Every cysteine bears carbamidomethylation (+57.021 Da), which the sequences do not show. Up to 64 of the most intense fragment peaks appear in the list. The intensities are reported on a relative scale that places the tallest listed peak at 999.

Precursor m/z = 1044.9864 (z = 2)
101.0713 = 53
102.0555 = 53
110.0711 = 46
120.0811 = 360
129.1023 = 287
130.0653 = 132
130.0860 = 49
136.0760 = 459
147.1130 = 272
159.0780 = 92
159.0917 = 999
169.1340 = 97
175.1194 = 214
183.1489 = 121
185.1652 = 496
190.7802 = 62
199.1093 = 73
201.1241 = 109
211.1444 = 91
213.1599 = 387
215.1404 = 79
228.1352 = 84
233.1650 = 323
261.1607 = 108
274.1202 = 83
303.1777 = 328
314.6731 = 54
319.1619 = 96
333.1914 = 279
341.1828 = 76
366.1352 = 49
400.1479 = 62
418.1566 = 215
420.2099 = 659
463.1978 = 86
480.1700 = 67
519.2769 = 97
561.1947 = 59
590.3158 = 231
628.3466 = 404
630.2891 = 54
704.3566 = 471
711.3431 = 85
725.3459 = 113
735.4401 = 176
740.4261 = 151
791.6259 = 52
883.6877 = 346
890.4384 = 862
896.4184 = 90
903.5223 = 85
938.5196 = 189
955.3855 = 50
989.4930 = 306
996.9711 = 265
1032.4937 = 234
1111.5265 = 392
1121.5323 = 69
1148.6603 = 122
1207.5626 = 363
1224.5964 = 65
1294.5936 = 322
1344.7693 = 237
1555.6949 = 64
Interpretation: FLWSSDEITNNANTYWK
Posterior probability: 0.99
Modified residues: none; Molecular formula: C96H133N23O30; Calculated mass: 2087.9589 Da; Error: -0.3 ppm; Bonds covered: 8 of 16; Taxon: Trypanosoma brucei; Order not fixed by the main ion series: F1-L2, W3-S4, S5-E7, T9-N10, N11-A12, N13-Y15
Peak labels: y1 +K = 147.1130 | y2 +W = 333.1914 | y5 +NTY = 711.3431 | y7 +NA = 896.4184 | y9 +TN = 1111.5265 | y10 +I = 1224.5964 | y13 +SDE = 1555.6949 | b2 +FL = 261.1607 | y1-H2O = 129.1023 | y1-NH3 = 130.0860 | y10-NH3 = 1207.5626 | a2 = 233.1650 | imm. E = 102.0555 | imm. F = 120.0811 | imm. Y = 136.0760 | imm. W = 159.0917

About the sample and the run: Sample origin: Trypanosoma brucei. Sample conditions: material: cells; time: bloodstream form. Peptides were generated by digestion with trypsin. Run on Q Exactive. These are deconvoluted peaks, so an ion of higher charge, the precursor included, can appear at its 1+ m/z.